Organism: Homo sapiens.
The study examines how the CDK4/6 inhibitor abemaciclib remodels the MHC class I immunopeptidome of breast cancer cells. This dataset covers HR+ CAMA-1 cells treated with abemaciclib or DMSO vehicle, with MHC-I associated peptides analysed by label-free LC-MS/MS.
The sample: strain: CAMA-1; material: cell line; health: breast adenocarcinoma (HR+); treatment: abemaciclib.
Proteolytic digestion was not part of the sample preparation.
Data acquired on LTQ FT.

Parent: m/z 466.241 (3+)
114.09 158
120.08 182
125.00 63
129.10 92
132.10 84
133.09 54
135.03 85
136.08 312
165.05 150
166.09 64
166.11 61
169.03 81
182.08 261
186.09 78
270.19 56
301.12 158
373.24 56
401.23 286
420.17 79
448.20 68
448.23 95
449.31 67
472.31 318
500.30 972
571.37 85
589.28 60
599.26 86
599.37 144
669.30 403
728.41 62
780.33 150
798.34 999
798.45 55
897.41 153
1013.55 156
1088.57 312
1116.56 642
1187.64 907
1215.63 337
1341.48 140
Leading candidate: RLMVVEERCVY
Probability correct: 99%
PTMs: none
Molecular formula: C60H101N17O17S2
Calculated monoisotopic mass: 1395.7003 Da
Cleavages seen: 8 of 10
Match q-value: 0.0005
Protein: PRELI domain-containing protein 1, mitochondrial (PRELID1, Q9Y255)
Precursor neutral mass: 1395.701 Da
Ions assigned: 136.08 immonium Y; 182.08 y1; 270.19 b2; 373.24 a3; 401.23 b3; 472.31 a4; 500.30 b4; 571.37 a5; 599.37 b5; 669.30 y5; 728.41 b6; 780.33 y6-H2O; 798.34 y6; 897.41 y7; 1013.55 b8; 1088.57 a9; 1116.56 b9; 1187.64 a10; 1215.63 b10